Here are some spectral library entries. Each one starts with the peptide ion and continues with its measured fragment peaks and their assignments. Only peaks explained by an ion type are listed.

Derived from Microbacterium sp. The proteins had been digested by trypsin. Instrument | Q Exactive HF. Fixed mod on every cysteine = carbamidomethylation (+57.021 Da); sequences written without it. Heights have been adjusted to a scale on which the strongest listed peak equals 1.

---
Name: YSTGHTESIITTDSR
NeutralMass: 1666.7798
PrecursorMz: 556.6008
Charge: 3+
mz: [136.075,175.119,223.108,262.150,377.178,478.227,579.273,692.357,845.347,863.352,958.424,976.436,1122.562]
I: [0.625,0.058,0.055,0.899,0.156,0.213,1.000,0.312,0.219,0.222,0.226,0.202,0.078]
label: ["imm(Y)","y1","a2","y2","y3","y4","y5","y6","b8-H2O","b8","b9-H2O","b9","y10"]
Probability: 0.99